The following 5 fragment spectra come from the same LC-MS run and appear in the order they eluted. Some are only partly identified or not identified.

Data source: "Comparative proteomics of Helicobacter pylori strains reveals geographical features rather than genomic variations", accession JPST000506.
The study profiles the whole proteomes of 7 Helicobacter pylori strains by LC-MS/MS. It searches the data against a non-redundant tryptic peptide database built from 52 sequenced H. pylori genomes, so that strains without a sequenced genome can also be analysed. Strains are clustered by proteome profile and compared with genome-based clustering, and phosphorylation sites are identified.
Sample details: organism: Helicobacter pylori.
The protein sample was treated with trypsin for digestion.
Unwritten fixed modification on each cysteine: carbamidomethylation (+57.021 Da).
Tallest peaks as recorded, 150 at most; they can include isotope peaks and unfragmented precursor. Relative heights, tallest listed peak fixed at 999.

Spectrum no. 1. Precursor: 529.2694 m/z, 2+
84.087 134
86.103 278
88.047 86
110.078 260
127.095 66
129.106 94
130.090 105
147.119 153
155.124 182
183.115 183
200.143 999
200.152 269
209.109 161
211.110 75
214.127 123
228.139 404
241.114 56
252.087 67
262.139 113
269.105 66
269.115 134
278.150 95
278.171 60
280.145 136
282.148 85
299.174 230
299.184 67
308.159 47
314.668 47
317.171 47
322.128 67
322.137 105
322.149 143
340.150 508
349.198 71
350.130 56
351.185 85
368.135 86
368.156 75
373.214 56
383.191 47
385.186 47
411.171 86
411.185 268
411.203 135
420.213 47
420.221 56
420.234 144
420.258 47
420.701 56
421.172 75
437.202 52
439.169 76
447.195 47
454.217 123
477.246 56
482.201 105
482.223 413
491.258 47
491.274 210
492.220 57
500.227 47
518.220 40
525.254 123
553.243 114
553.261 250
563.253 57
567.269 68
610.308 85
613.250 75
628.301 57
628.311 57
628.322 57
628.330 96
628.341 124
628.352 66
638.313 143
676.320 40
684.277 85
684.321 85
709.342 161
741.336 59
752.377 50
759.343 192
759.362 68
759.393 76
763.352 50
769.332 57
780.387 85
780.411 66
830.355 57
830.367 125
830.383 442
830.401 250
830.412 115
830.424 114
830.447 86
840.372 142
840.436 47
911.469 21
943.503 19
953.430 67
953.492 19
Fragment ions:
mz,ion
830.401,y8+
299.174,b3+
709.342,b7+
420.234,y4+
638.313,b6+
278.150,y2+
610.308,a6+
282.148,b3-NH3+
780.387,b8+
211.110,b2-NH3+
567.269,b5+
759.362,y7+
628.322,y6+
763.352,b8-NH3+
314.668,y6++
491.258,y5+
Peptide matches:
#1 NIAMHAAAMK (90%)
Intensity explained: 14%

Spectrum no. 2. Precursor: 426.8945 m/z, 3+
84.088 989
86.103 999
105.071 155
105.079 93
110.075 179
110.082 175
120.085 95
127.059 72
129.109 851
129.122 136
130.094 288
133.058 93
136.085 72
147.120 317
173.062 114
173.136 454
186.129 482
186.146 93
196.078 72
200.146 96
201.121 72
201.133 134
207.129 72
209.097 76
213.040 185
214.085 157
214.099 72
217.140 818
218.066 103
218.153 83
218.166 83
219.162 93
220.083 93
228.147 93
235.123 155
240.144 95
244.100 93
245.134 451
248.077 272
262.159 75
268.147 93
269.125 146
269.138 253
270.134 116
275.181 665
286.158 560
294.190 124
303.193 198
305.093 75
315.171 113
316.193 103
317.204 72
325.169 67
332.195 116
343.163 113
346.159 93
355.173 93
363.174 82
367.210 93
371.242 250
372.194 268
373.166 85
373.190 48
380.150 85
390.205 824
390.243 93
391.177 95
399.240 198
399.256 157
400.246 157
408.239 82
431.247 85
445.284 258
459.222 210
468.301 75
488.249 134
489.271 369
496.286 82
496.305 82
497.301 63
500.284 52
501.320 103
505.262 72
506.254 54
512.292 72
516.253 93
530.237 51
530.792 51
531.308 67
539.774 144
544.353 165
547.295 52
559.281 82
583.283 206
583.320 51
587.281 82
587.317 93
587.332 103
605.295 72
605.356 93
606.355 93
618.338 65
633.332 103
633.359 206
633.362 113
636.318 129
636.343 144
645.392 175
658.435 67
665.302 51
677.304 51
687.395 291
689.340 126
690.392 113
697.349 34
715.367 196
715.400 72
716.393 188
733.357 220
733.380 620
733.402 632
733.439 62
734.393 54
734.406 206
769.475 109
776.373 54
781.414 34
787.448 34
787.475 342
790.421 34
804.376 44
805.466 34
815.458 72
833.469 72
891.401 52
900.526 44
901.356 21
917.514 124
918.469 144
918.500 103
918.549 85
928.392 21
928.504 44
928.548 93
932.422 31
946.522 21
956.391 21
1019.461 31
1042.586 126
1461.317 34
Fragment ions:
mz,ion
390.205,y4+
733.380,y7+
245.134,y5++
489.271,y5+
583.283,y11++
539.774,y10++
636.343,y6+
918.500,y9+
373.166,y4-NH3+
431.247,y8++
218.153,y2+
201.121,b2+
Peptide matches:
#1 LSCGKPFVN(deam)GAK (95%)
Intensity explained: 14%

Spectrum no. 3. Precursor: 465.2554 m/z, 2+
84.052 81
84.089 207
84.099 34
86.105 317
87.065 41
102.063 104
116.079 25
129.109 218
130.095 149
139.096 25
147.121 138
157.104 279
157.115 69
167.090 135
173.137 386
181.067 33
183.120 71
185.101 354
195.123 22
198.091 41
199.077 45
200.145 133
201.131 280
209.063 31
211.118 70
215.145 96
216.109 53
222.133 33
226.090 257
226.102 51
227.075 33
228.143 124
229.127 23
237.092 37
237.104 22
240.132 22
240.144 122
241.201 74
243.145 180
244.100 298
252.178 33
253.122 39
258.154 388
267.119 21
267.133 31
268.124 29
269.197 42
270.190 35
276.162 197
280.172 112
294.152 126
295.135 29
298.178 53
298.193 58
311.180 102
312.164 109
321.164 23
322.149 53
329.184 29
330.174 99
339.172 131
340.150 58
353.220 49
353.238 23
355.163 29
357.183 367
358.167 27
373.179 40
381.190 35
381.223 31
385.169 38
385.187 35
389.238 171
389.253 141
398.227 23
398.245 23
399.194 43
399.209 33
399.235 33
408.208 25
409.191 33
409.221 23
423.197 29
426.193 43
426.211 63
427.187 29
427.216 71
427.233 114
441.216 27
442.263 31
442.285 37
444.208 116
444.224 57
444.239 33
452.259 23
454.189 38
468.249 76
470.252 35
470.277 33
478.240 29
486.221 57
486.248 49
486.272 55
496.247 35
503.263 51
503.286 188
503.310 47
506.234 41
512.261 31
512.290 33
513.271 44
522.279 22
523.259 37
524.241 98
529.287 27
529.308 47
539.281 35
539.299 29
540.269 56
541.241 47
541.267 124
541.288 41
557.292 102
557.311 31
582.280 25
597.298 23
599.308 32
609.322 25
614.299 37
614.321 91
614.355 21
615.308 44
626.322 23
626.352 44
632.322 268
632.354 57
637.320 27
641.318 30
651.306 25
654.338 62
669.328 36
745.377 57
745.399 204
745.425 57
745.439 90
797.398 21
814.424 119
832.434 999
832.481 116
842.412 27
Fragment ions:
mz,ion
832.434,y7+
632.322,y5+
745.399,y6+
503.286,y4+
389.238,y3+
541.267,b5+
814.424,y7-H2O+
444.208,internal SIEN
524.241,b5-NH3+
614.321,y5-H2O+
427.216,b4+
654.338,b6+
486.221,internal ENLE
298.178,b3+
486.248,y4-NH3+
615.308,y5-NH3+
626.352,a6+
523.259,b5-H2O+
637.320,b6-NH3+
408.208,y7-NH3++
Peptide matches:
#1 PSIENLEK (98%)
Intensity explained: 23%

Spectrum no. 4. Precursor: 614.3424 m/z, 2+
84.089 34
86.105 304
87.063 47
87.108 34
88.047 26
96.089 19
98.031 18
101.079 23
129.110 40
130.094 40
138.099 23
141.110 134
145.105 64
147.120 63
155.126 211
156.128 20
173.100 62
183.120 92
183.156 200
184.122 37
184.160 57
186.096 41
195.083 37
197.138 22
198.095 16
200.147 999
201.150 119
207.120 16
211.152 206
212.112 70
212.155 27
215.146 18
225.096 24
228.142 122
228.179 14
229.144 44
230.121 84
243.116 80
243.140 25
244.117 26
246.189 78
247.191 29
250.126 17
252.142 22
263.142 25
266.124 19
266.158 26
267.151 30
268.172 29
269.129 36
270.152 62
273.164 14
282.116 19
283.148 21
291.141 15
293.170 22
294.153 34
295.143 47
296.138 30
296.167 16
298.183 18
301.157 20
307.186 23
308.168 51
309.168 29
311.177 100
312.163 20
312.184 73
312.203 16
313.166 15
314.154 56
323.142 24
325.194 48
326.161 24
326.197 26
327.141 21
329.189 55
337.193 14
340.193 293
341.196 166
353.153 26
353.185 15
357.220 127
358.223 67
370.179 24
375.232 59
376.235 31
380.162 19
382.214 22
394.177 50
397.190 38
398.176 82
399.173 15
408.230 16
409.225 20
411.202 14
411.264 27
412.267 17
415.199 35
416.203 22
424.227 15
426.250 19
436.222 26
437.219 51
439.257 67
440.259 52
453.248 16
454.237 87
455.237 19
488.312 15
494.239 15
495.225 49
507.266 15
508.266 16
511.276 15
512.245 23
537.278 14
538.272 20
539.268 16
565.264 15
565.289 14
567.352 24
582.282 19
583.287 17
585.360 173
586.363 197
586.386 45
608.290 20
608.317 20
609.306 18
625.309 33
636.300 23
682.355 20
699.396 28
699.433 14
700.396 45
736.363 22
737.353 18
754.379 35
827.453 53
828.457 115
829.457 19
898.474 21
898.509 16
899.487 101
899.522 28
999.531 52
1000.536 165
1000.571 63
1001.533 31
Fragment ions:
mz,ion
585.360,y5+
1000.536,y10+
357.220,y3-H2O+
828.457,y8+
899.487,y9+
311.177,b3-H2O+
358.223,y3-H2O+ isotope
375.232,y3+
329.189,b3+
700.396,y6+
625.309,b7-H2O+
1001.533,y10+ isotope
376.235,y3+ isotope
567.352,y5-H2O+
382.214,b4-H2O+
312.163,b3-NH3+
829.457,y8+ isotope
488.312,y4+
Peptide matches:
#1 NITAGAN(deam)PIEVK (80%)
#2 something unlisted (20%)

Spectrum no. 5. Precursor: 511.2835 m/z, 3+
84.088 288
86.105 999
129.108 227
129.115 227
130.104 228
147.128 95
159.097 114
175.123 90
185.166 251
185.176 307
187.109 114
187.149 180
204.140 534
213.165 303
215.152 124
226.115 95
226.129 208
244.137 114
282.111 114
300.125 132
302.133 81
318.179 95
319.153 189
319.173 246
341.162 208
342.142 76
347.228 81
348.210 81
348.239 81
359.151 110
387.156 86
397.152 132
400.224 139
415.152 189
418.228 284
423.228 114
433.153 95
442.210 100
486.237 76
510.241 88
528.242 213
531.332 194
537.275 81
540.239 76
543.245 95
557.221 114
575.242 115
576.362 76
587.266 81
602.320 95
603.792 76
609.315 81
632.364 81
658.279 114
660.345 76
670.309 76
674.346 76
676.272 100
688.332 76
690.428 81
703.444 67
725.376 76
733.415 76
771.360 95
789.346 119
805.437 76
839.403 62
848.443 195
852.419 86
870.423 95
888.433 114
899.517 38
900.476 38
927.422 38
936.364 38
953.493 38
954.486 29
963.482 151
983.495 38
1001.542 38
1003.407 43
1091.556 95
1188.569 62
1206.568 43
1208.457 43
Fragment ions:
mz,ion
213.165,b2+
418.228,y4+
185.166,a2+
848.443,y8+
963.482,y9+
400.224,y4-H2O+
187.109,y2-NH3+
1091.556,y10+
302.133,y3-NH3+
537.275,y10-H2O++
632.364,y6+
660.345,y12++
603.792,y11++
733.415,y7+
1188.569,y11-H2O+
1206.568,y11+
900.476,b8+
983.495,b9-H2O+
Peptide matches:
#1 IVIDKDN(deam)TTIVDGK (99%)
Intensity explained: 20%